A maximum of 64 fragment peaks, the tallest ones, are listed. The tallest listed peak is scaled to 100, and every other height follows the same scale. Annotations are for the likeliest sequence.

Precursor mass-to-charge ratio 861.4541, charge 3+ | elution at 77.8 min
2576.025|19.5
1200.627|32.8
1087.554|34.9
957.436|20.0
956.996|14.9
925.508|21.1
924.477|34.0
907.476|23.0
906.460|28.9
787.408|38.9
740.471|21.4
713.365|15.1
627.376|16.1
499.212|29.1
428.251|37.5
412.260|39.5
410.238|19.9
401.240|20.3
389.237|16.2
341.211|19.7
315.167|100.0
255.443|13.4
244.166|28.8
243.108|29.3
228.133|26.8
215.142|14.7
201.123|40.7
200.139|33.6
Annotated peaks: 200.14 [int. IN-CO]; 201.12 [b2+]; 228.13 [int. IN]; 243.11 [int. QN]; 315.17 [b3+]; 389.24 [y3+]; 410.24 [b4-H2O+]; 428.25 [b4+]; 499.21 [int. PTDGQ]; 906.46 [y16++]; 907.48 [y8-NH3+]; 924.48 [y8+]; 957.00 [y17++]; 1087.55 [y9+]; 1200.63 [y10+]
Possible identities: {"SINLLETPTDGQILYHGQNVLEK": "probable"}
Formula: C114H184N30O38 | Calculated mass: 2581.3388 Da | Precursor mass error: +0.7 ppm | Explained intensity: 63% | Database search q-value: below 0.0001 | Taxon: Streptococcus pneumoniae | Observed mass: 2581.340 Da

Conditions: Species listed for the study: Streptococcus pneumoniae TIGR4 and Streptococcus pneumoniae D39. Filtered lysates separated on Superdex 75 SEC; fractions 4-5 concentrated (10 kDa cutoff), run on 12% SDS-PAGE, Coomassie-stained bands excised and trypsin-digested; LC-MS/MS on Q Exactive HF. Experimental condition: strain: TIGR4; genotype: wild type; material: cell lysate; extract: size-exclusion fractions 4-5, >10 kDa, SDS-PAGE band. Enzyme: trypsin. The peptides were measured on Q Exactive HF.